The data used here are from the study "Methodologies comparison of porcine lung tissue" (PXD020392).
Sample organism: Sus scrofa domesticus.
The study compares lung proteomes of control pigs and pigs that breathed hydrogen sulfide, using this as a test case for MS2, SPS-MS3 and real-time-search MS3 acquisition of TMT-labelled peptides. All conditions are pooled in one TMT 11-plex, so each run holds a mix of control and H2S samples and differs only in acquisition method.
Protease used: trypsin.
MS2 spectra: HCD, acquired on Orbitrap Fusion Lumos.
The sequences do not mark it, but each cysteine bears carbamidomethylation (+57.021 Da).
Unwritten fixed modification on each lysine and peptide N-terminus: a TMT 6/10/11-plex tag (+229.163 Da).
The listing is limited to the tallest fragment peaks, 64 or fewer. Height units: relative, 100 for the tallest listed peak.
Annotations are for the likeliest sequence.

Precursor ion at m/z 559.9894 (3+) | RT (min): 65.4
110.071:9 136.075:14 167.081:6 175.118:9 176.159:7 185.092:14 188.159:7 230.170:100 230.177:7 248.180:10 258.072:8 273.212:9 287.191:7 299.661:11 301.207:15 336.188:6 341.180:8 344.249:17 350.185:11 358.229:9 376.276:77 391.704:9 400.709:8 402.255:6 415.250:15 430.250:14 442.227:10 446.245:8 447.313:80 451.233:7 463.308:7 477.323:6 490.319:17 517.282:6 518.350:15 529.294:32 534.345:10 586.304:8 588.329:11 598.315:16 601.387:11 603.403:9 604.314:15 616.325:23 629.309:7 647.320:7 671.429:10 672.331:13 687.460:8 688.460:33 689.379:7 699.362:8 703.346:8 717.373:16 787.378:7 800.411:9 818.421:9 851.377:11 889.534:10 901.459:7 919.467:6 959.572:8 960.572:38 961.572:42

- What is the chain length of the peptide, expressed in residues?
  Residues: 13.

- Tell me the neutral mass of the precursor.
  With 1.00728 as the proton mass, (m/z − 1.00728) × 3 = 1676.946 Da.

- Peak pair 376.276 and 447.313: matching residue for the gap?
  That is a gap of 71.037, so it matches alanine (A) (residue mass 71.037).

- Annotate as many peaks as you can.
    230.170 intact tag
  447.313 y2
  376.276 y1
  688.460 y4
  529.294 b4
  616.325 b5
  598.315 b5-H2O
  717.373 b6
  415.250 b3
  588.329 a5
  671.429 y4-NH3
  818.421 b7
  358.229 b2
  800.411 b7-H2O
  699.362 b6-H2O
  901.459 b8-H2O
  689.379 a6
  287.191 b1
  919.467 b8

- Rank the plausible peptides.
  GAGNSTTTAQLAK
Probability: 99%

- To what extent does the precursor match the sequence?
  That is an error of 0.0 ppm, since the calculated m/z is 559.9894.

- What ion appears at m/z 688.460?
  Ion y4 is the peak at m/z 688.460: the last 4 residues (QLAK), charge 1+.